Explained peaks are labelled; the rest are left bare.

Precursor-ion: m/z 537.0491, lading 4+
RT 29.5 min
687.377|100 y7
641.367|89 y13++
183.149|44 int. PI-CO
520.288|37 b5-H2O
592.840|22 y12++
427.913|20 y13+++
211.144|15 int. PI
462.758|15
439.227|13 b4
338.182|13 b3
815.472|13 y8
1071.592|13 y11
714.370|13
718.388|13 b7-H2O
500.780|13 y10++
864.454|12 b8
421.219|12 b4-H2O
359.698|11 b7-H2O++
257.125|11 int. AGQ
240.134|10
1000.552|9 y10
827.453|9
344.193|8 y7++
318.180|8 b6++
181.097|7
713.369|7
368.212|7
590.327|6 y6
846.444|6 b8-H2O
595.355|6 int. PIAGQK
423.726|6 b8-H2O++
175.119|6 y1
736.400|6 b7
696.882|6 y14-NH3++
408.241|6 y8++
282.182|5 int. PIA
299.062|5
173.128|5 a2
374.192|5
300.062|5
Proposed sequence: TVHTVPTQPIAGQKPGTSGLR (high, 99%)
Chemical formula: C93H157N29O29
Calculated mass: 2144.1702 Da
Intensity explained: 86%
Backbone bonds with an ion: 12 of 20
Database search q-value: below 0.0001
Neutral mass: 2144.167 Da
Stretches of unproven order: T1-H3, V5-P6, G12-Q13, G16-L20

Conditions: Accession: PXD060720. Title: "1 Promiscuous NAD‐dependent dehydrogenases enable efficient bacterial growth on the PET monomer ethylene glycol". The sample under study is from Paracoccus denitrificans SD1. The sample: material: cells. Cleavage enzyme: trypsin. Acquisition: HCD on Orbitrap Exploris 480.